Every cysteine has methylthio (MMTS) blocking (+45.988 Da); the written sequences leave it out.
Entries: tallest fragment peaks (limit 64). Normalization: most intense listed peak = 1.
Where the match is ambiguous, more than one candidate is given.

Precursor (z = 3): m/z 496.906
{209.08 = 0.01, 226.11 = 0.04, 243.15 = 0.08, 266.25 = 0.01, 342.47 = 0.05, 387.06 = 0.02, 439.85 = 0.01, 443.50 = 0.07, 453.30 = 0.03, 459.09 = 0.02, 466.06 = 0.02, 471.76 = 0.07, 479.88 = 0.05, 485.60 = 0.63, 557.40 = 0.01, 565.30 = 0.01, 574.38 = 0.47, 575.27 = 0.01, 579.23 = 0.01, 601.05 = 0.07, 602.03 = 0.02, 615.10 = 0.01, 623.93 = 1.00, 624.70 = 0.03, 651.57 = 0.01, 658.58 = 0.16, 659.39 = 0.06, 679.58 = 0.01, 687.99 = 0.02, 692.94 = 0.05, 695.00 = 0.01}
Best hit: NQVFDIMSNHQR (prob. 0.99)
Intensity explained: 54%
Bond coverage: 4 of 11
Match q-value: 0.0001
Neutral mass: 1487.696 Da
Ions assigned:
623.93: y10++
574.38: y9++
243.15: b2
443.50: y7++
226.11: b2-NH3
387.06: y6++

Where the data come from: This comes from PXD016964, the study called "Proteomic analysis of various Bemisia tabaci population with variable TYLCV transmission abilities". Biological source: Bemisia tabaci. The sample: material: whole adult insects; medium: cotton seedlings. For digestion, trypsin was used. Instrument for these spectra: LTQ Orbitrap Velos. Low-resolution MS/MS; allow 0.5 m/z on fragment masses.